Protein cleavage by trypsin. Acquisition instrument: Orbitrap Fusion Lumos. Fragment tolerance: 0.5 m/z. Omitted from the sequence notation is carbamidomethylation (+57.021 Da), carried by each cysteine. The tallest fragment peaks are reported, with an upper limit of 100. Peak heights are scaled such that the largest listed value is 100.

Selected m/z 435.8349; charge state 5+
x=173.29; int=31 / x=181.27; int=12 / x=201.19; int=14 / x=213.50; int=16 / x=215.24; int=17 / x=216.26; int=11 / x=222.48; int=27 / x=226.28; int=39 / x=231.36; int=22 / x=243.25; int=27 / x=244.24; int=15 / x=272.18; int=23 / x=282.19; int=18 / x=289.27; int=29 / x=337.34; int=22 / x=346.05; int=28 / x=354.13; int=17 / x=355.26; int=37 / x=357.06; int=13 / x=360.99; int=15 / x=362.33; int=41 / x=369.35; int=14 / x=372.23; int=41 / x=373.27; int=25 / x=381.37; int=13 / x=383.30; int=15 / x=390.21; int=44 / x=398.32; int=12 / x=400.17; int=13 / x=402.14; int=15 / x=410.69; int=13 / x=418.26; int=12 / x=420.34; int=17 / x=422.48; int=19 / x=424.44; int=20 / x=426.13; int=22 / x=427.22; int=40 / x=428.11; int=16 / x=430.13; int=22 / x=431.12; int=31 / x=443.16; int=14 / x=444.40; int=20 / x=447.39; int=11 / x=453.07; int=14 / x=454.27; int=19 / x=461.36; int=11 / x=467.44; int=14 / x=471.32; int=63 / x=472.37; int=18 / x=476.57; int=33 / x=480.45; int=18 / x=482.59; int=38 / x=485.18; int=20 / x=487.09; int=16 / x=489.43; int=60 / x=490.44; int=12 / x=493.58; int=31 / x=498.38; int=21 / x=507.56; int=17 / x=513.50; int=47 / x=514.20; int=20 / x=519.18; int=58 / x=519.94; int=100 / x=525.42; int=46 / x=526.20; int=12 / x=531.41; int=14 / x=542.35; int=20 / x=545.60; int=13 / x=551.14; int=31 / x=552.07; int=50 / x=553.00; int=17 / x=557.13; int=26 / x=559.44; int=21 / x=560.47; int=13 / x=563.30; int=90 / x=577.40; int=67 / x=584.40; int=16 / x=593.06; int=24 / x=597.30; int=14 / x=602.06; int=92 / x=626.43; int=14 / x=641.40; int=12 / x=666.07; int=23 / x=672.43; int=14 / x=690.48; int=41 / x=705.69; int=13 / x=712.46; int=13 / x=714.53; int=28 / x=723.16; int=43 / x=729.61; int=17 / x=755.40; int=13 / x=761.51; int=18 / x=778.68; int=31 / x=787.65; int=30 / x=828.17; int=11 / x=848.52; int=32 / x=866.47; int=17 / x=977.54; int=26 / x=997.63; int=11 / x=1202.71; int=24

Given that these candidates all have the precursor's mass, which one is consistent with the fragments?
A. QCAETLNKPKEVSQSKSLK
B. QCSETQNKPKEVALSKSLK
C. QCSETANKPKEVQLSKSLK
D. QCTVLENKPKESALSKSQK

The answer is QCTVLENKPKESALSKSQK, option D. Matched ions (b and y): 6 for A, 10 for B, 3 for C and 28 for D.

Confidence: 0.99
Annotated peaks: 362.33 (y3), 577.40 (y5), 690.48 (y6), 761.51 (y7), 848.52 (y8), 977.54 (y9), 489.43 (y9²⁺), 1202.71 (y11), 602.06 (y11²⁺), 666.07 (y12²⁺), 723.16 (y13²⁺), 482.59 (y13³⁺), 787.65 (y14²⁺), 525.42 (y14³⁺), 390.21 (b3), 672.43 (y6-H2O), 272.18 (b2-NH3), 372.23 (b3-H2O), 289.27 (y5²⁺ or b2)